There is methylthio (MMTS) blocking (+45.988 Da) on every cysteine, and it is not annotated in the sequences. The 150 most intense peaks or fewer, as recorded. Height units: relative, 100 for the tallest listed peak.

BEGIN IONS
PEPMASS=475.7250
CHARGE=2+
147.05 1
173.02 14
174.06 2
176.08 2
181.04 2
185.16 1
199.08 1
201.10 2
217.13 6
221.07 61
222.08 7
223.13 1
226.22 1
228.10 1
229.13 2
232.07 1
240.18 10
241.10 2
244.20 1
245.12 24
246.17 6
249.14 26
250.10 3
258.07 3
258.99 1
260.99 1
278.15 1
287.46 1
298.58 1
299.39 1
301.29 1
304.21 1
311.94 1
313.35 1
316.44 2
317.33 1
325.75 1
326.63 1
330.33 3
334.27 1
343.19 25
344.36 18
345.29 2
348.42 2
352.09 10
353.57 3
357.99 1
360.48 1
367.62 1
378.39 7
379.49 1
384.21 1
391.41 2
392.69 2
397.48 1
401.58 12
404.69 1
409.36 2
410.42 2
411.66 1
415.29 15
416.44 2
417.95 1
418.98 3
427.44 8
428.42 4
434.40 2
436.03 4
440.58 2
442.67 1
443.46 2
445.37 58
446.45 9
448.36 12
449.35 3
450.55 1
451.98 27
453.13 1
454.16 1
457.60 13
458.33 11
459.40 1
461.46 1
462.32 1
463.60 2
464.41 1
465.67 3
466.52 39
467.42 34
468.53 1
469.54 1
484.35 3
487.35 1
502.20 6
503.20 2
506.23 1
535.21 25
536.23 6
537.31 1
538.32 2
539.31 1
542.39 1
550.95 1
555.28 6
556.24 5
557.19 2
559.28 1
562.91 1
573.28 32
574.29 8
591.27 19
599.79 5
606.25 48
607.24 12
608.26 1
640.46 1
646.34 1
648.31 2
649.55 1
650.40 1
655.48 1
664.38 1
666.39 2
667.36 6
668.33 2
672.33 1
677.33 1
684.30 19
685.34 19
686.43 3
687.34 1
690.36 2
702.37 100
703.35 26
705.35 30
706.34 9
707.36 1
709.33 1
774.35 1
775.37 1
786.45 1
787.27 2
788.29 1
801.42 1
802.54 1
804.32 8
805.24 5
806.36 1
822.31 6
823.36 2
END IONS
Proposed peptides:
- CVEKPSNK (confidence 99%)
PTMs: only the fixed ones; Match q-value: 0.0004; From protein: Mitochondrial import inner membrane translocase subunit (BEMITA_LOCUS13743, A0A9P0AP41); Species: Bemisia tabaci; Observed mass: 949.435 Da
Assigned peaks: y(6)+ 702.37, a(2)+ 221.07, y(4)+ 445.37, precursor-H2O++ 466.52, y(5)+ 573.28, y(6)+ iso1 703.35, b(2)+ 249.14, y(6)-NH3+ 685.34, y(6)-H2O+ 684.30, y(7)++ 401.58, y(6)++ 352.09, y(4)+ iso1 446.45, b(7)+ 804.32, y(5)+ iso1 574.29, y(5)-H2O+ 555.28, b(7)+ iso1 805.24, y(6)-NH3+ iso1 686.43, b(7)-NH3+ 787.27, b(7)-NH3+ iso1 788.29

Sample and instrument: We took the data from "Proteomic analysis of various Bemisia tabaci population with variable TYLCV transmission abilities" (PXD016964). Organism(s): Bemisia tabaci. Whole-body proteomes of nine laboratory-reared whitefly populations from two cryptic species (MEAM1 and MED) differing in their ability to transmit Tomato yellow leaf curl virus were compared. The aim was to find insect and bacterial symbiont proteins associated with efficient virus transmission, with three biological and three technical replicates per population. Proteolysis: trypsin. The spectra were recorded on LTQ Orbitrap Velos. Expect fragment mass errors of up to 0.5 m/z.